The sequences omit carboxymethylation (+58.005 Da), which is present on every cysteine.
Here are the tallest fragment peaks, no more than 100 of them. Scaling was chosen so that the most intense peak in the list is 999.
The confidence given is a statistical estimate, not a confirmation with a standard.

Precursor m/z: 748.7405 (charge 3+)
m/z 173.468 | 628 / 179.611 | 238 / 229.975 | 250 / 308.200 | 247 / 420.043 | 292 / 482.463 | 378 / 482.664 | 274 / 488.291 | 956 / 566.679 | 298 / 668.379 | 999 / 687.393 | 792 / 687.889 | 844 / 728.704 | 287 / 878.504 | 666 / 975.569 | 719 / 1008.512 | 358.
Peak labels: y6 = 668.379, y9²⁺ = 488.291, y13²⁺ iso1 = 687.889, y13²⁺ = 687.393, y9 = 975.569, y8 = 878.504, internal-PPI = 308.200
Plausible peptides:
1. VDFAELPVPPGFPPIPGLEPR (confidence 0.60)

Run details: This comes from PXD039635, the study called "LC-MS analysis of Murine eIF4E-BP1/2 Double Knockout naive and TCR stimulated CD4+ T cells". This sample is of Mus musculus origin. Proteolytic enzyme: trypsin. Measured on Orbitrap Fusion.